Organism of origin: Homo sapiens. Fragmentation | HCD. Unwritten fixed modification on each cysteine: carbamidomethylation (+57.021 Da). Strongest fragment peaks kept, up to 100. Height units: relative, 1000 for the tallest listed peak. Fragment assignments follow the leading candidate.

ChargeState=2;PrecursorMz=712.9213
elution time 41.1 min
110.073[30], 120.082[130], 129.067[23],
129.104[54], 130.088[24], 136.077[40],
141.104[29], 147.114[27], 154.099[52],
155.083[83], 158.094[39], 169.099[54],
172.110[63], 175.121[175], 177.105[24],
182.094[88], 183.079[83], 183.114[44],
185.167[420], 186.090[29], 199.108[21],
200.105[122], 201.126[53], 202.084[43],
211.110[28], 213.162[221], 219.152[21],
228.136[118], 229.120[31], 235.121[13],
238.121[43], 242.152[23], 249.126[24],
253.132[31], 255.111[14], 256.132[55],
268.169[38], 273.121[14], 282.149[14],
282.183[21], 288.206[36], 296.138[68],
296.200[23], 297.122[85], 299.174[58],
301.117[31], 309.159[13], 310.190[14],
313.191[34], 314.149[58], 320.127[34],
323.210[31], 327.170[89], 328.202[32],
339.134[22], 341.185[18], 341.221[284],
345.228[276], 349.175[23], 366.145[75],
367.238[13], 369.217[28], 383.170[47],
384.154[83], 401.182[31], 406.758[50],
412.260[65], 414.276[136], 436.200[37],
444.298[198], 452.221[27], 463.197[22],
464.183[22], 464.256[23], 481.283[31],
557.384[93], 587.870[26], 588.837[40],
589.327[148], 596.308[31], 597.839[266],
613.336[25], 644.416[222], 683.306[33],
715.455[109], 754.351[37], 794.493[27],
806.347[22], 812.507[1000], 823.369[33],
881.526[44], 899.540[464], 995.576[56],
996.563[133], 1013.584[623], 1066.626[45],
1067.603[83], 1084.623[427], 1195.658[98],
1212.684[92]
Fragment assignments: 141.104 is internal PA-28; 158.094 is y1-17; 169.099 is internal PA; 172.110 is internal QA-28; 175.121 is y1; 183.114 is internal SL-18; 185.167 is a2; 186.090 is internal AN; 200.105 is internal QA; 201.126 is internal SL; 202.084 is internal NS; 213.162 is b2; 228.136 is internal VQ; 238.121 is internal SPA-18; 255.111 is internal ANS-18; 256.132 is internal SPA; 273.121 is internal ANS; 288.206 is y2; 299.174 is internal VQA; 314.149 is internal QAN; 323.210 is b3-18; 328.202 is y3-17; 341.221 is b3; 345.228 is y3; 369.217 is internal PASL; 401.182 is internal QANS; 406.758 is y8^2; 412.260 is b4; 444.298 is y4; 557.384 is y5; 596.308 is b6-17; 597.839 is y12-18^2; 613.336 is b6; 644.416 is y6; 715.455 is y7; 794.493 is y8-18; 812.507 is y8; 881.526 is y9-18; 899.540 is y9; 995.576 is y10-18; 996.563 is y10-17; 1013.584 is y10; 1067.603 is y11-17; 1084.623 is y11; 1195.658 is y12-17; 1212.684 is y12
Peptide call: LVQANSPASLVGLR (high)
PTMs: none; Formula: C62H109N19O19; Theoretical neutral mass: 1423.8147 Da; Mass error: +9.4 ppm; Share of listed intensity explained: 74%; Backbone bonds with an ion: 12 of 13; Protein: Syntenin-1 (SDCBP, O00560); Organism: Homo sapiens; Neutral mass: 1423.828 Da; Order not fixed by the main ion series: L1-V2